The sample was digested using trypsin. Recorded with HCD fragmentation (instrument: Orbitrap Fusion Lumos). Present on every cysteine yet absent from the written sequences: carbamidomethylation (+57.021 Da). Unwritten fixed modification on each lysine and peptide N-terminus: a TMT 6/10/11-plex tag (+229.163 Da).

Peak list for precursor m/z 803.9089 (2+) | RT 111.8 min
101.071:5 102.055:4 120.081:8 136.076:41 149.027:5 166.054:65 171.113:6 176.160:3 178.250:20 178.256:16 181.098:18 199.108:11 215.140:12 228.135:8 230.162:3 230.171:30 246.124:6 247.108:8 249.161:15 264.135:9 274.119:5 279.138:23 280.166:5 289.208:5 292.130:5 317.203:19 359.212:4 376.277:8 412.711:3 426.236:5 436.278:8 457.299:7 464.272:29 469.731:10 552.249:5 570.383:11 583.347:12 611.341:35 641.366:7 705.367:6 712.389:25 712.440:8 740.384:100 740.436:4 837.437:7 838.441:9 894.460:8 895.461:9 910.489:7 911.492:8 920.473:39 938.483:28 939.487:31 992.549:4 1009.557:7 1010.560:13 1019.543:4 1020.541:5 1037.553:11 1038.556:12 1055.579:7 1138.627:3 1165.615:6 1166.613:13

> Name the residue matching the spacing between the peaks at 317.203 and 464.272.
A gap of 147.069 fits phenylalanine (F), residue mass 147.068.

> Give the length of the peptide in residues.
A total of 11 residues.

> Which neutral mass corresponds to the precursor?
Computed: 1605.803 Da. Method: (m/z − 1.00728) × 2.

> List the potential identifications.
- SFFEPTVQYIM(+15.99) (prob. 99%)

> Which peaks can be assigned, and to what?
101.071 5 Imm-Q
102.055 4 Imm-E
120.081 8 Imm-F
136.076 41 Imm-Y
149.027 5 unknown
166.054 65 y1
171.113 6 int PT-CO
176.160 3 unknown
178.250 20 unknown
178.256 16 unknown
181.098 18 int PT-H2O
199.108 11 int PT
215.140 12 y2-CH4SO
228.135 8 int VQ
230.162 3 unknown
230.171 30 cleaved tag
246.124 6 unknown
247.108 8 unknown
249.161 15 unknown
264.135 9 int QY-CO
274.119 5 unknown
279.138 23 y2
280.166 5 unknown
289.208 5 a1
292.130 5 int QY
317.203 19 b1
359.212 4 unknown
376.277 8 unknown
412.711 3 unknown
426.236 5 int PTVQ
436.278 8 a2
457.299 7 unknown
464.272 29 b2
469.731 10 unknown
552.249 5 y4-H2O
570.383 11 unknown
583.347 12 a3
611.341 35 b3
641.366 7 unknown
705.367 6 unknown
712.389 25 a4
712.440 8 unknown
740.384 100 b4
740.436 4 unknown
837.437 7 b5
838.441 9 unknown
894.460 8 unknown
895.461 9 unknown
910.489 7 a6
911.492 8 unknown
920.473 39 b6-H2O
938.483 28 b6
939.487 31 b6 M+1
992.549 4 unknown
1009.557 7 a7
1010.560 13 unknown
1019.543 4 b7-H2O
1020.541 5 unknown
1037.553 11 b7
1038.556 12 b7 M+1
1055.579 7 unknown
1138.627 3 unknown
1165.615 6 b8
1166.613 13 unknown

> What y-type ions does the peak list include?
y1 and y2.